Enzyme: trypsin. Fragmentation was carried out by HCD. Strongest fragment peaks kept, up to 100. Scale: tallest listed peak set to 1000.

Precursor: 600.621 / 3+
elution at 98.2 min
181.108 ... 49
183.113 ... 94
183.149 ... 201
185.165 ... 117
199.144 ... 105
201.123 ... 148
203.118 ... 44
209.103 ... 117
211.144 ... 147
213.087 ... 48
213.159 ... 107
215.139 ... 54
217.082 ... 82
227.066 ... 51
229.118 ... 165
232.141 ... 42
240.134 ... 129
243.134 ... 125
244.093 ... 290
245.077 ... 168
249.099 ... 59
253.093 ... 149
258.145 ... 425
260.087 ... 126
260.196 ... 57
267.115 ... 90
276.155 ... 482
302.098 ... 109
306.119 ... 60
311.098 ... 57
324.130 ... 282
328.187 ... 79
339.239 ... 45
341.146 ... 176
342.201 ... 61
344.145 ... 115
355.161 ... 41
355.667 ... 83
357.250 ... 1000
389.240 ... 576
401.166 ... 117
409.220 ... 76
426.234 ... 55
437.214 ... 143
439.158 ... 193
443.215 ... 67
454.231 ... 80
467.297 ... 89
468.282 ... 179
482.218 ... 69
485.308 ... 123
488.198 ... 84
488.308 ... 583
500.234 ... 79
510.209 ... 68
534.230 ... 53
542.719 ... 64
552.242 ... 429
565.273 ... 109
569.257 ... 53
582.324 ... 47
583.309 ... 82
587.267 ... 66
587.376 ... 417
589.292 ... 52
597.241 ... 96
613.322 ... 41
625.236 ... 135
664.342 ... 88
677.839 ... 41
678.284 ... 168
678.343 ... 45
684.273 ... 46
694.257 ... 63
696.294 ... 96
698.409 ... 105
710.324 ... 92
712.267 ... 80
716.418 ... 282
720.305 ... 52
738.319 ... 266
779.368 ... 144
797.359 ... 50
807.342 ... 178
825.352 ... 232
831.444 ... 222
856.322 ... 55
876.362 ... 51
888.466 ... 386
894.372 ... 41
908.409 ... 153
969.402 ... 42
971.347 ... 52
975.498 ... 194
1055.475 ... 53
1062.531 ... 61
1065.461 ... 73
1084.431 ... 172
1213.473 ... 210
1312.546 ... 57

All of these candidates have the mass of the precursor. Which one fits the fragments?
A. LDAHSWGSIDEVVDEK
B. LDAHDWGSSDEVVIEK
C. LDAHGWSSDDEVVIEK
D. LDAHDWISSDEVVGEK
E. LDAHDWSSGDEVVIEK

Candidate E, LDAHDWSSGDEVVIEK.

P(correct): 99%
Fragment ions:
181.108  AH-CO internal
185.165  VI-CO internal
199.144  VV internal
201.123  a2
209.103  AH internal
213.159  VI internal
215.139  IE-CO internal
217.082  DE-CO internal
227.066  DE-H2O internal
229.118  b2
243.134  IE internal
245.077  DE internal
253.093  HD internal
258.145  y2-H2O
260.087  SGD internal
276.155  y2
302.098  GDE internal
324.130  DAH internal
328.187  EVV internal
342.201  VIE internal
344.145  DEV internal
389.240  y3
401.166  GDEV internal
409.220  a4
437.214  b4
439.158  DAHD internal
443.215  DEVV internal
488.308  y4
510.209  AHDW internal
534.230  b5-H2O
542.719  b10 2+
552.242  b5
587.376  y5
698.409  y6-H2O
710.324  a6
716.418  y6
720.305  b6-H2O
738.319  b6
797.359  a7
807.342  b7-H2O
825.352  b7
831.444  y7
888.466  y8
894.372  b8-H2O
969.402  b9
975.498  y9
1062.531  y10
1084.431  b10
1213.473  b11
1312.546  b12